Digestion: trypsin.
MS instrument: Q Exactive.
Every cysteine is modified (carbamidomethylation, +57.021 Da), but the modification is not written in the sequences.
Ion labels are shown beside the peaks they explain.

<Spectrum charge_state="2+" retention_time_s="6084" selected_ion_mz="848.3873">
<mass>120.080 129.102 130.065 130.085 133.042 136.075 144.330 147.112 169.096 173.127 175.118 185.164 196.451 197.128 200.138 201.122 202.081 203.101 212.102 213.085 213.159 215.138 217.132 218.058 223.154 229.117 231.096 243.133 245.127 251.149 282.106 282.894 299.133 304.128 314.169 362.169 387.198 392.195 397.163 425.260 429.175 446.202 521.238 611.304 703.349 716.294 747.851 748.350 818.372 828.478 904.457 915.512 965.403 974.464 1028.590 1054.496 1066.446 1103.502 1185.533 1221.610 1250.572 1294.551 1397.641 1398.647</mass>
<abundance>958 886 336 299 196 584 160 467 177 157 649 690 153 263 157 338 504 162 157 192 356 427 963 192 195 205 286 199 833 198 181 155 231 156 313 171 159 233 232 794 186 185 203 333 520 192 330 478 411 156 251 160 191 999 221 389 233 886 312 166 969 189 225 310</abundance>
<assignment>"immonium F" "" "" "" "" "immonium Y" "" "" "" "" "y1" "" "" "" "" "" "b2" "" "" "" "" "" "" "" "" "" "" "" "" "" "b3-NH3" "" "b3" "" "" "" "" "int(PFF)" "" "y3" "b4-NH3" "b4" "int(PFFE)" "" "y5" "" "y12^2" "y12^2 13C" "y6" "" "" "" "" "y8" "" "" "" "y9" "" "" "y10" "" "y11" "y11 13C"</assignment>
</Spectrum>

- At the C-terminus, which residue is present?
  It is arginine (R).

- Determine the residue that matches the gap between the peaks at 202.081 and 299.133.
  That is a gap of 97.052, so it matches proline (P) (residue mass 97.053).

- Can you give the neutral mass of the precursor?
  The neutral mass is 1694.760 Da, from (m/z − 1.00728) × 2.

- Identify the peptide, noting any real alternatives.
  SNPFFEGVDYDHIR
Match probability: 90%
Probably co-isolated: LEAAGQVISPDSLVVAK, charge 2, m/z 848.98; its peaks: y1 147.112, b2 243.133, b3 314.169, y8 828.478, y9 915.512, y10 1028.590